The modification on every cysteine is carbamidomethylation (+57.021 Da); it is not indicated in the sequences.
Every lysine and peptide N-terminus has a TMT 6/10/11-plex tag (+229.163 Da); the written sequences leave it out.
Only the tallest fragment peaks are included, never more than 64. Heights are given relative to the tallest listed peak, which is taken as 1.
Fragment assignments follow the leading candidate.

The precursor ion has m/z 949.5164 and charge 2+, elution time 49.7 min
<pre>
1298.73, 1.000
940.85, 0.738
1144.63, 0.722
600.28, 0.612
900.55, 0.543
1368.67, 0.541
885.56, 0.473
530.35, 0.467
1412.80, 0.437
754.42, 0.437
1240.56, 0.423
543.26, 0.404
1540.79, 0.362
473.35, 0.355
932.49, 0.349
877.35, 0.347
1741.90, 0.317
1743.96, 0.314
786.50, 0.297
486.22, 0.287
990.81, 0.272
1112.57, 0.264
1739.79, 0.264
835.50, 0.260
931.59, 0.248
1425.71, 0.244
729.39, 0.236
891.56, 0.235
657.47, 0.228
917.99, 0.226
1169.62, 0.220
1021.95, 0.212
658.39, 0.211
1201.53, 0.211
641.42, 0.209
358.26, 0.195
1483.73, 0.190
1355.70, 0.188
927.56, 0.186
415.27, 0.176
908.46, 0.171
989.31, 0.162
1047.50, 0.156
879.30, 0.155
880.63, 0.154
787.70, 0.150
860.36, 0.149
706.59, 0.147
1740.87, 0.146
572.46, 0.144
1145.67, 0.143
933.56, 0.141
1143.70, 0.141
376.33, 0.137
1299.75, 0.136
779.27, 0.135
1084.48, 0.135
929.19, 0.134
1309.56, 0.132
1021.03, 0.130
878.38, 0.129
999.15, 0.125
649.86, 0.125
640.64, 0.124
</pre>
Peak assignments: 1298.73 y12, 940.85 precursor-H2O²⁺, 1144.63 y10, 600.28 b5, 1368.67 b14, 530.35 y3, 1412.80 y14, 754.42 b7, 1240.56 b13, 543.26 b4, 1540.79 y16, 473.35 y2, 786.50 y6, 486.22 b3, 1112.57 b11, 1425.71 b15, 729.39 y5, 1169.62 b12, 658.39 y4, 1201.53 y11, 641.42 y4-NH3, 358.26 b1, 1483.73 y15, 1355.70 y13, 415.27 b2, 908.46 b9, 1047.50 y9, 1145.67 y10 M+1, 933.56 y7, 376.33 y1, 1299.75 y12 M+1, 649.86 y12²⁺
Top hit: QGAGGPGPGGFGAQGPK (99%)
Elemental formula: C78[13C]8H134N22[15N]2O24
Share of listed intensity explained: 60%
Protein: Heat shock 70 kDa protein 1A (HSPA1A, P0DMV8)
Taxon: Homo sapiens
Measured neutral mass: 1897.018 Da
Residues the ladder does not order: none

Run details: The origin of the sample is Homo sapiens. Experimental condition: fraction: 2. The protease here was trypsin. MS instrument: Orbitrap Fusion Lumos | fragmentation: CID. Fragment tolerance: 0.5 m/z.